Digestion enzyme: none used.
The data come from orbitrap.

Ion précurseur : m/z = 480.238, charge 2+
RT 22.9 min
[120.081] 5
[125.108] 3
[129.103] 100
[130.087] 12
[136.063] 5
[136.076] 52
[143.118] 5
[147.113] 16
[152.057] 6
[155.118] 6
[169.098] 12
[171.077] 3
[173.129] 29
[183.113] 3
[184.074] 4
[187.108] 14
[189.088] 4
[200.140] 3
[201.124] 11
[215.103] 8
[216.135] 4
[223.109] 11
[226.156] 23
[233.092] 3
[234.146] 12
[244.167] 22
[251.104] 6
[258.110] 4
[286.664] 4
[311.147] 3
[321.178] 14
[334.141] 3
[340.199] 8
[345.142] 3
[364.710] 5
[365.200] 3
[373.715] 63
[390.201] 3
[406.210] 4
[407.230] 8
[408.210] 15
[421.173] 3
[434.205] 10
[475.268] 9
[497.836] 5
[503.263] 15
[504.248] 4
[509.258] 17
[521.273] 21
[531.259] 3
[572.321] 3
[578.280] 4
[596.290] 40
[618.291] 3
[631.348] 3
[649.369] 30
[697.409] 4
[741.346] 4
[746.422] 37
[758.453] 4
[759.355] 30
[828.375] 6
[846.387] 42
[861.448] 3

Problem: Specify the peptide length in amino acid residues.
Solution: Residues: 9.

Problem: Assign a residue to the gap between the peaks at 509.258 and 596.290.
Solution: Measured gap 87.032 versus residue mass 87.032: a match to serine (S).

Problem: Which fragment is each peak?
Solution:
129.103	y1-H2O
130.087	y1-NH3
136.076	imm. Y
147.113	y1
173.129	a2
183.113	b2-H2O
201.124	b2
216.135	y2-H2O
234.146	y2
321.178	y3
390.201	y4-H2O
408.210	y4
509.258	y5
578.280	y6-H2O
596.290	y6
741.346	y7-H2O
759.355	y7
828.375	y8-H2O
846.387	y8

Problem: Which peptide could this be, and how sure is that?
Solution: LSYSTSSSK
Match probability: 99%
Competing matches: nothing close

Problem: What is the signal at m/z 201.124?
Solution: The ion observed at m/z 201.124 is b2. It represents the first 2 residues (LS), charge 1+.

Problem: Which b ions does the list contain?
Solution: b2.